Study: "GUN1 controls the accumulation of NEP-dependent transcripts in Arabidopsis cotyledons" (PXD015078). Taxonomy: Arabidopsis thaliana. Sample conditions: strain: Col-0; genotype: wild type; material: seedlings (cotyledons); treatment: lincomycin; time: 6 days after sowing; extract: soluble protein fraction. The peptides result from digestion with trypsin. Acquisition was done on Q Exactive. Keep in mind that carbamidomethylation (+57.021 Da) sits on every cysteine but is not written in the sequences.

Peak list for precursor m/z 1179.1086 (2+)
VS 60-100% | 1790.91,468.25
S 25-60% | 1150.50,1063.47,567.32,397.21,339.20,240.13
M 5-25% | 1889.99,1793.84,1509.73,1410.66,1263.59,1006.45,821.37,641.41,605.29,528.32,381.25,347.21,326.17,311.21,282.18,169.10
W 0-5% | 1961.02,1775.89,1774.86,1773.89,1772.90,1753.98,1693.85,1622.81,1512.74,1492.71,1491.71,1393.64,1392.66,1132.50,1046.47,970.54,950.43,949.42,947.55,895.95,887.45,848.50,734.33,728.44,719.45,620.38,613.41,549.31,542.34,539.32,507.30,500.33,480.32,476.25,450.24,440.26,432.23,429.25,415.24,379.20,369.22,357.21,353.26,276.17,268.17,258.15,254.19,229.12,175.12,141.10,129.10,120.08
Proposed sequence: [Formyl]-TVPAAVPAIVFLSGGQSEEEATR
Est. probability: 85%
Could also be: T[Formyl]VPAAVPAIVFLSGGQSEEEATR [5%]
Too few site-determining ions to place the modification firmly.
Modified residues: formylation on the N-terminus
Molecular formula: C103H165N27O36
Error: +4.9 ppm
Explained intensity: 90%
Backbone bonds with an ion: 20 of 22
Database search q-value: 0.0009
Ions assigned under the best match:
y17	1790.91
b5	468.25
int. PAA	240.13
b4	397.21
y11	1150.50
y10	1063.47
int. VPAA	339.20
b6	567.32
y13	1410.66
y14	1509.73
int. PA	169.10
y12	1263.59
b3	326.17
int. PAI	282.18
int. VPAI	381.25
int. PAIVF	528.32
y9	1006.45
y7	821.37
y3	347.21
int. PAIVFL	641.41
y5	605.29
y18	1889.99
y4	476.25
y1	175.12
y15	1622.81
y17-NH3	1773.89
b5-H2O	450.24
int. PA-CO	141.10
y17^2	895.95
y17-H2O	1772.90
y2	276.17
y16	1693.85
y6	734.33
int. PAAVPA	507.30
b4-H2O	379.20
a6	539.32
b10	947.55
b9	848.50
int. VPA	268.17
a4	369.22
int. LSG	258.15
b6-H2O	549.31
imm(F)	120.08
y13-NH3	1393.64
b2	229.12
a5	440.26
y19	1961.02
y14-H2O+i	1492.71
y14-H2O	1491.71